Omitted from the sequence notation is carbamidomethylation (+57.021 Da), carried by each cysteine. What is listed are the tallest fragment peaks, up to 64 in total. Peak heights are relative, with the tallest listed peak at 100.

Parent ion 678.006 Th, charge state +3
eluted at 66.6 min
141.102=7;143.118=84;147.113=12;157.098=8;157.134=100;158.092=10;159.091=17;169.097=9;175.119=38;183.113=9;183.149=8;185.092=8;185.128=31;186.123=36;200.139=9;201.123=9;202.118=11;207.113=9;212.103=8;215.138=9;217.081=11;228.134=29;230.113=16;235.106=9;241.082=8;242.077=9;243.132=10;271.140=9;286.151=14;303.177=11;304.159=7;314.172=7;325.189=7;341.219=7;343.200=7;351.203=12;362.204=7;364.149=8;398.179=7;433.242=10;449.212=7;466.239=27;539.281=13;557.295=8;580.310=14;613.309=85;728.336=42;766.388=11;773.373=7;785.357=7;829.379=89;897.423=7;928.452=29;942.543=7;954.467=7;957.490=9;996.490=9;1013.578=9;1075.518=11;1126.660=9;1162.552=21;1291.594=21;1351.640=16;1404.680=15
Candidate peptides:
- AIEEGKLESFVTDFYQR (confident)
Intensity explained: 61%
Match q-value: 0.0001
Taxon: Escherichia coli
Precursor neutral mass: 2030.996 Da
Order not fixed by the main ion series: A1-I2, E4-K6
Annotation:
* 157.134 = a2+
* 158.092 = y1-NH3+
* 175.119 = y1+
* 183.113 = int(VT-H2O)
* 185.128 = b2+
* 186.123 = int(GK)
* 201.123 = int(VT)
* 207.113 = int(SF-CO)
* 215.138 = int(IE-CO)
* 217.081 = int(ES)
* 235.106 = int(SF)
* 243.132 = int(IE)
* 286.151 = y2-NH3+
* 303.177 = y2+
* 314.172 = b3+
* 362.204 = b7-H2O++
* 364.149 = int(ESF)
* 449.212 = y3-NH3+
* 466.239 = y3+
* 613.309 = y4+
* 728.336 = y5+
* 829.379 = y6+
* 928.452 = y7+
* 957.490 = b9+
* 1075.518 = y8+
* 1162.552 = y9+
* 1291.594 = y10+
* 1404.680 = y11+

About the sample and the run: Sampled organism(s): Escherichia coli. Protease for the digest: trypsin. Spectra were recorded on Q Exactive using HCD fragmentation.